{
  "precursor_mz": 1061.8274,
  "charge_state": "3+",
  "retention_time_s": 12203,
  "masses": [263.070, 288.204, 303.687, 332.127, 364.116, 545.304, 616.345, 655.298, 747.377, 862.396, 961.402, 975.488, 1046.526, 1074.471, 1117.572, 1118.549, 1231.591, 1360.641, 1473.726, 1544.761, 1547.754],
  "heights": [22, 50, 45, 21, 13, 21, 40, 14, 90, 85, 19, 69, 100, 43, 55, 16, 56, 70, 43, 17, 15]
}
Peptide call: M[+15.9949]DTYSLYAIYAAMEAIENAALDMAQEIR (confidence 0.99)
Bonds covered: 16 of 27 | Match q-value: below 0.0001 | From protein: 3-oxoacyl-[acyl-carrier-protein] synthase 2 (fabF, A0AAX1K2D4) | Protein positions: 71-98 | Order taken from the database: M1-D2, Y4-A8, Y10-E14, Q25-E26, I27-R28
Peak assignments: 263.070 -> b2 | 288.204 -> y2 | 332.127 -> int(AME) | 364.116 -> b3 | 545.304 -> y4 | 616.345 -> y5 | 747.377 -> y6 | 862.396 -> y7 | 961.402 -> b8 | 975.488 -> y8 | 1046.526 -> y9 | 1074.471 -> b9 | 1117.572 -> y10 | 1231.591 -> y11 | 1360.641 -> y12 | 1473.726 -> y13 | 1544.761 -> y14

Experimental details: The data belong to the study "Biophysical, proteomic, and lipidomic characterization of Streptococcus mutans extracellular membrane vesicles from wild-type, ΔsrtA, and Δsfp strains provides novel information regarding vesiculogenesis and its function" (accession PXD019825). Sample origin: Streptococcus mutans serotype C. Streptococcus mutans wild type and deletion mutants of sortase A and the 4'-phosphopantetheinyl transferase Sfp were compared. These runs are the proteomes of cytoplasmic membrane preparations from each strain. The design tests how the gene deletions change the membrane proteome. Sample conditions: material: cytoplasmic membrane; medium: Terleckyj defined medium; genotype: wild type. The sample was digested using trypsin. Analysis was carried out on Q Exactive HF.